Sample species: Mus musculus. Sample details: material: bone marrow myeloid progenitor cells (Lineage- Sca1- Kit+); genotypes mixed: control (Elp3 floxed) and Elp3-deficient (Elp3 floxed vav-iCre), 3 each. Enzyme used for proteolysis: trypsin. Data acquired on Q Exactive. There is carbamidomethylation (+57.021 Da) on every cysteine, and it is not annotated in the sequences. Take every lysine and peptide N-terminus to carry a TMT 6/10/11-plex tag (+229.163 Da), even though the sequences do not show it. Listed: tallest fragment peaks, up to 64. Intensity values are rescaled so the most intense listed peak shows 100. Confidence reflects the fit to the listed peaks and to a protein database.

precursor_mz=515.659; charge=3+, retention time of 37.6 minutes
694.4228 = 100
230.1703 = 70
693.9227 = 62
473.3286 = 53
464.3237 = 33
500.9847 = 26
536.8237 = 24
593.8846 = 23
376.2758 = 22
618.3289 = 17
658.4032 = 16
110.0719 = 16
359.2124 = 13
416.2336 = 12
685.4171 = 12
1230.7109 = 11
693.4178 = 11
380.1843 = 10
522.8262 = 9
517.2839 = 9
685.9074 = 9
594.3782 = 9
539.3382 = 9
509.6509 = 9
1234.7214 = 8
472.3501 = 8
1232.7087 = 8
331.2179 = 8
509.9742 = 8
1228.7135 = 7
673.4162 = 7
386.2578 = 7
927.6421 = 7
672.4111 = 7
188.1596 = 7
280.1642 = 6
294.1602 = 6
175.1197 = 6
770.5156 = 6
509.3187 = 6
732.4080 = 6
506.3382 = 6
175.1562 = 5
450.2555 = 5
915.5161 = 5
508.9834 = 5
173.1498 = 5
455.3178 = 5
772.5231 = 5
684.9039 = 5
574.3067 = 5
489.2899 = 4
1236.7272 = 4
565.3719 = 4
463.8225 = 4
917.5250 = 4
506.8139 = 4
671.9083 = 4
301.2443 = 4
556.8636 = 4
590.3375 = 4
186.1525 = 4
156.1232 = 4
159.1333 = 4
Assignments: intact tag (230.1703); a1 (331.2179); b1 (359.2124); y1 (376.2758); b2 (416.2336); y2-H2O (455.3178); y4++ (464.3237); y2 (473.3286); a3 (489.2899); y5-NH3++ (506.3382); parent-H2O+++ (509.6509); b3 (517.2839); b6++ (536.8237); y6-NH3++ (556.8636); y6++ (565.3719); a4 (590.3375); y7++ (593.8846); b4 (618.3289); y4 (927.6421)
Possible peptides:
1. EGTTPKPK 0.99
Calculated mass: 1543.9542 Da
Explained intensity: 40%
Bonds covered: 6 of 7
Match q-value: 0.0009
Protein match: Large ribosomal subunit protein eL37 (Rpl37, Q9D823)
Residues: 80-87
Taxon: Mus musculus
Measured neutral mass: 1543.955 Da